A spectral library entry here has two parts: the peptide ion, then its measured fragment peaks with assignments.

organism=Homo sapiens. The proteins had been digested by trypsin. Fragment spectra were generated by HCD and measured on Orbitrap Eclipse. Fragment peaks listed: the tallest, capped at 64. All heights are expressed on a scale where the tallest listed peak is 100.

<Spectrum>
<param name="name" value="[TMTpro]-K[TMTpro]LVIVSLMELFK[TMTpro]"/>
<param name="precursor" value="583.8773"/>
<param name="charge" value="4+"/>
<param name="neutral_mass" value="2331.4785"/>
<mz_array>475.34 624.93 531.88 615.92 598.39 451.32 581.41 181.56 672.47 120.08 425.80 181.56 681.47 711.47 331.18 615.42 531.38 610.93 474.84 517.88 667.48 230.17 461.34 305.21 261.09 840.51 624.43 299.70 355.18 811.51 450.32 746.99 233.10 564.40 822.51 949.67 1091.73 609.92 1075.72 215.14 197.13 580.91 1820.07 1093.73 388.29 1006.70 780.28 569.57 1815.81 233.16 1831.33 416.95 215.61 136.08 367.89 854.47 561.34 254.62 338.03 177.80 488.15 240.86 210.43 199.06</mz_array>
<intensity_array>100 96 94 92 83 82 52 46 44 36 28 22 19 14 10 10 10 9 9 9 9 8 8 8 7 7 7 7 7 6 6 6 5 5 5 5 4 4 4 4 4 4 4 4 4 4 4 4 4 4 3 3 3 3 3 3 3 3 3 3 3 3 3 3</intensity_array>
<label>"b3 2+" "b6 2+" "b4 2+" "b6-H2O 2+" "y2" "y1" "b5 2+" "" "b7-H2O 2+" "imm. F" "b2 2+" "" "b7 2+" "y3" "" "" "" "" "" "" "" "" "" "tag ion" "internal-ME" "y4" "" "y2 2+" "" "b9 2+" "" "b8 2+" "internal-ME-CO" "" "y4-H2O" "b3" "" "" "" "" "" "" "" "" "" "" "" "" "" "" "" "" "" "" "" "" "" "" "" "" "" "" "" ""</label>
</Spectrum>
How sure: 99%